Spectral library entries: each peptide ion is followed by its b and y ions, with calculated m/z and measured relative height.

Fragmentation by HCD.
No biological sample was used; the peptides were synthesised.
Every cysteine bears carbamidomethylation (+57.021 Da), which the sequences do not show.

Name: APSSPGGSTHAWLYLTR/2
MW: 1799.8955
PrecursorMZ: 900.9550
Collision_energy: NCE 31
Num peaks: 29
169.097 130 b2
175.119 90 y1
256.129 50 b3
276.167 70 y2
343.161 90 b4
389.251 80 y3
530.290 40 y8^2+
552.314 140 y4
652.841 60 y11^2+
665.398 130 y5
681.352 70 y12^2+
729.878 999 y13^2+
773.394 290 y14^2+
816.910 90 y15^2+
851.477 200 y6
865.436 300 y16^2+
879.396 40 b10
922.515 220 y7
950.433 60 b11
1059.573 190 y8
1136.512 20 b12
1160.621 90 y9
1247.653 60 y10
1304.675 60 y11
1361.696 120 y12
1412.659 20 b14
1458.749 450 y13
1545.781 40 y14
1632.813 100 y15

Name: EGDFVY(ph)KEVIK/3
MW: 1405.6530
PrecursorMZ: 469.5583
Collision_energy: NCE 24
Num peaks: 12
147.113 130 y1
260.197 90 y2
308.705 40 y5^2+
359.265 50 y3
430.220 919 y6^2+
479.754 999 y7^2+
488.308 60 y4
553.288 410 y8^2+
610.802 190 y9^2+
616.403 20 y5
639.312 150 y10^2+
859.432 40 y6

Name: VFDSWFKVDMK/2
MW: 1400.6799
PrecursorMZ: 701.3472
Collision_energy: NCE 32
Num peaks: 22
147.113 460 y1
247.144 350 b2
278.153 999 y2
362.171 230 b3
393.180 200 y3
449.203 110 b4
477.249 60 y7^2+
492.249 230 y4
520.765 170 y8^2+
578.279 190 y9^2+
620.344 330 y5
635.282 70 b5
651.813 380 y10^2+
767.412 519 y6
782.351 20 b6
910.446 70 b7
953.491 280 y7
1040.523 370 y8
1124.541 300 b9
1155.550 679 y9
1255.582 30 b10
1302.619 160 y10

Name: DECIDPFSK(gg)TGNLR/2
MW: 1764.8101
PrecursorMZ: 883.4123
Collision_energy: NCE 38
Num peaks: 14
175.119 80 y1
245.077 170 b2
288.203 30 y2
402.246 20 y3
405.107 270 b3
459.267 80 y4
560.315 140 y5
567.307 60 y9^2+
802.453 80 y6
889.485 220 y7
1036.553 110 y8
1133.606 999 y9
1248.633 210 y10
1361.717 40 y11

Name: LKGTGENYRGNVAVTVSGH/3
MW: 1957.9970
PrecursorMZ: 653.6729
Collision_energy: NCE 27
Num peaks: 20
242.186 200 b2
299.208 20 b3
400.255 10 b4
500.246 70 y5
510.267 10 b9^2+
586.320 20 b6
595.799 30 b11^2+
599.315 40 y6
630.328 20 y12^2+
645.333 60 b12^2+
670.352 50 y7
680.852 60 b13^2+
687.350 40 y13^2+
730.386 60 b14^2+
751.871 20 y14^2+
769.420 10 y8
780.382 120 y15^2+
830.906 80 y16^2+
859.416 999 y17^2+
923.464 60 y18^2+

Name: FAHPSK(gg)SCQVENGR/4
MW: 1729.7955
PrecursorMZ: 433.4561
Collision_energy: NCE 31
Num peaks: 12
175.119 180 y1
232.140 200 y2
346.183 509 y3
356.172 430 b3
435.217 50 b7^2+
453.224 40 b4
475.226 999 y4
574.294 290 y5
579.261 50 b9^2+
688.323 50 y11^2+
702.353 50 y6
869.426 40 b7

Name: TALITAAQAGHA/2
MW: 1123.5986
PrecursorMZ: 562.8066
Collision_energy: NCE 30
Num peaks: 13
173.092 599 b2
227.114 110 y2
284.135 70 y3
286.176 909 b3
355.172 110 y4
399.260 100 b4
420.222 50 y9^2+
483.231 60 y5
554.268 240 y6
625.305 330 y7
726.353 999 y8
839.437 410 y9
952.521 160 y10

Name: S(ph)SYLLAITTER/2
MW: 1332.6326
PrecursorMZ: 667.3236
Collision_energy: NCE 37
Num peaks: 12
175.119 180 y1
255.038 30 b2
304.162 30 y2
405.209 230 y3
418.101 50 b3
506.257 290 y4
531.185 10 b4
619.341 420 y5
690.378 999 y6
803.462 909 y7
916.546 320 y8
1079.609 40 y9

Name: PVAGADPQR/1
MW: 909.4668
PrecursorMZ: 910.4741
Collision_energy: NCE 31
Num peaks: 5
175.119 70 y1
325.187 10 b4
400.230 999 y3
511.251 80 b6
736.362 10 b8